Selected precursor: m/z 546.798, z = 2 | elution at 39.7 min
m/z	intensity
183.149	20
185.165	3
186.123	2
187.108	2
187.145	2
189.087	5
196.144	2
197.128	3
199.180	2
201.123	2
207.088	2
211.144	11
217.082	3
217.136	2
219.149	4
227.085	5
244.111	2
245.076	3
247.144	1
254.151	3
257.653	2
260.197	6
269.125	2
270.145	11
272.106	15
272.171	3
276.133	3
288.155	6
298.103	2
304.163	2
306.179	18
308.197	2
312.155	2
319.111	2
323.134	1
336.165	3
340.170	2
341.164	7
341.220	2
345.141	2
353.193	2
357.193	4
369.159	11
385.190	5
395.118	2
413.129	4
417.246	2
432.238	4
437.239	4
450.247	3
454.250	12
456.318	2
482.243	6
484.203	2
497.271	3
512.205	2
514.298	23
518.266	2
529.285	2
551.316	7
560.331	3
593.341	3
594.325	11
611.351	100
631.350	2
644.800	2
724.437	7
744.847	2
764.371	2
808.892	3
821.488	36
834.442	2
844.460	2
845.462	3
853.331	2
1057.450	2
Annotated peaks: 304.163 (y(2)) | 417.246 (y(3)) | 514.298 (y(4)) | 257.653 (y(4)^2+) | 611.351 (y(5)) | 306.179 (y(5)^2+) | 724.437 (y(6)) | 821.488 (y(7)) | 272.106 (b(2)) | 369.159 (b(3)) | 482.243 (b(4)) | 497.271 (y(4)-NH3) | 593.341 (y(5)-H2O) | 594.325 (y(5)-NH3) | 244.111 (a(2)) | 341.164 (a(3)) | 454.250 (a(4)) | 183.149 (internal PL-CO) | 211.144 (internal PL) | 308.197 (internal PLP) | 437.239 (internal PPLE)
Proposed sequence: C[+39.9949]KPLPPLER, 75%; alternatively other, 25%

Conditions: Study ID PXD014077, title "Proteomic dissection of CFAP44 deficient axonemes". The origin of the sample is Leishmania mexicana MHOM/GT/2001/U1103. The study asks how loss of the axonemal protein CFAP44 changes the protein composition of the Leishmania mexicana flagellar axoneme. Flagellar skeletons were purified from CFAP44 knockout promastigotes and the parental Cas9 T7 line and compared by label-free quantitative proteomics. The sample: strain: MHOM/GT/2001/U1103 Cas9 T7; material: flagellar skeletons (axonemes) of promastigotes; genotype: parental (Cas9 T7); extract: detergent- and salt-insoluble flagellar skeleton fraction. Digest: trypsin. Instrument used: Q Exactive. Fragmentation used: HCD.